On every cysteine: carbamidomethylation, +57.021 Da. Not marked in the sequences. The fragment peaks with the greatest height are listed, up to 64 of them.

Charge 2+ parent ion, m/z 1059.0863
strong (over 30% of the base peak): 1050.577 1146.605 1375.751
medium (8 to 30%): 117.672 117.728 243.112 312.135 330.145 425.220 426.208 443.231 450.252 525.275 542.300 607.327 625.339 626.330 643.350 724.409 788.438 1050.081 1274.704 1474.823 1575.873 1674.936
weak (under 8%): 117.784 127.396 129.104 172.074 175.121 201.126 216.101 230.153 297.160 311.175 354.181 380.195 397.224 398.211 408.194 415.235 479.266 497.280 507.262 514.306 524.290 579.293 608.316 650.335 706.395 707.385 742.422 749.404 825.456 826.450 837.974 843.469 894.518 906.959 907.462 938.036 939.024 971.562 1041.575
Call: NGASLVTVTKPNSVVAEQFR (99%)
Mods: none
Intensity explained: 81%
Cleavages seen: 14 of 19
Precursor neutral mass: 2116.158 Da
Residues whose order the peaks leave open: N1-G2, P11-V14, Q18-F19
Annotated peaks: 175.121 is y1+ | 450.252 is y3+ | 579.293 is y4+ | 650.335 is y5+ | 749.404 is y6+ | 1146.605 is y10+ | 1274.704 is y11+ | 1375.751 is y12+ | 1474.823 is y13+ | 1575.873 is y14+ | 788.438 is y14++ | 1674.936 is y15+ | 837.974 is y15++ | 894.518 is y16++ | 938.036 is y17++ | 172.074 is b2+ | 243.112 is b3+ | 330.145 is b4+ | 443.231 is b5+ | 542.300 is b6+ | 643.350 is b7+ | 742.422 is b8+ | 843.469 is b9+ | 971.562 is b10+ | 312.135 is b4-H2O+ | 425.220 is b5-H2O+ | 426.208 is b5-NH3+ | 524.290 is b6-H2O+ | 525.275 is b6-NH3+ | 625.339 is b7-H2O+ | 724.409 is b8-H2O+ | 825.456 is b9-H2O+ | 826.450 is b9-NH3+ | 415.235 is a5+ | 514.306 is a6+ | 1050.081 is precursor-H2O++ | 1050.577 is precursor-NH3++ | 201.126 is SL internal | 216.101 is GAS internal | 230.153 is TK internal | 398.211 is PNSV internal | 497.280 is PNSVV internal

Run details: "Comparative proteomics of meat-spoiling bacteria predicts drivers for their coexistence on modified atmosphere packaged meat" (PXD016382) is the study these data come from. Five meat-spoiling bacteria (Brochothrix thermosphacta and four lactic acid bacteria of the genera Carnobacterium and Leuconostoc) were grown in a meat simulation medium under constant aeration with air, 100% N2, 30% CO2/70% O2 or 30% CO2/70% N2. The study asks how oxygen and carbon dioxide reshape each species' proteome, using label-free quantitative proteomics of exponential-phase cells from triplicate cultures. The protease here was trypsin. Instrument: Q Exactive HF-X (fragmentation by HCD).